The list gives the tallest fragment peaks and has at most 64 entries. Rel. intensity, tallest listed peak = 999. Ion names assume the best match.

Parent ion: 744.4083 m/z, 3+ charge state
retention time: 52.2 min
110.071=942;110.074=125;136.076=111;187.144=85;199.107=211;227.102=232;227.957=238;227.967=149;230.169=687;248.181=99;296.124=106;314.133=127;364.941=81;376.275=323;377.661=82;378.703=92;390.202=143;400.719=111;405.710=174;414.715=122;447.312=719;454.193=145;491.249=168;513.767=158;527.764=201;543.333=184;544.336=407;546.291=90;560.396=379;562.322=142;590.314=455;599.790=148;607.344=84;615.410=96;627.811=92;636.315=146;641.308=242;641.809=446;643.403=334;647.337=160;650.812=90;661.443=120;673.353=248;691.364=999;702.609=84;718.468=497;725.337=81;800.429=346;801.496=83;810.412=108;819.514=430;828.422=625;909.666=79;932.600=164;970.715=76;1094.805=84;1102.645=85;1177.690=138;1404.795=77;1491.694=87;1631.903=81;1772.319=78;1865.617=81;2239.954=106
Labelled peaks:
691.364: b4
110.071: H immonium
447.312: y2
230.169: cleaved tag
828.422: b5
718.468: y5
590.314: b3
819.514: y6
560.396: y3
800.429: a5
376.275: y1
673.353: b4-H2O
641.308: b10-H2O++
227.102: internal-PE
199.107: internal-PE-CO
527.764: b7++
405.710: b5-H2O++
491.249: b2
932.600: y7
599.790: b9++
390.202: b1
562.322: a3
1177.690: y10
314.133: internal-PES
414.715: b5++
661.443: y4
810.412: b5-H2O
296.124: internal-PES-H2O
801.496: y6-H2O
Ranking: {"(tmt)-C(cam)TVTHPESGTLTGTIAK(tmt)": "very strong"}
Modifications: a TMT 6/10/11-plex tag on the N-terminus, carbamidomethylation on C1 and a TMT 6/10/11-plex tag on K17; Elemental formula: C90[13C]8H165N23[15N]2O31S; Mass error: -0.1 ppm; Share of listed intensity explained: 67%; Bond coverage: 14 of 16; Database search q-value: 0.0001; Precursor neutral mass: 2230.203 Da

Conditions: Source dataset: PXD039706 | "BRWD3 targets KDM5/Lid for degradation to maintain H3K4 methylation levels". The sample material stems from Drosophila melanogaster. Recorded for this sample: material: embryos; time: 18-24 h after egg laying; extract: anti-HA immunoprecipitation; mixed conditions: BRWD3-HA IP and Oregon-R control IP, 3 replicates each. Proteolytic enzyme: trypsin. Data were collected with HCD fragmentation on Orbitrap Fusion.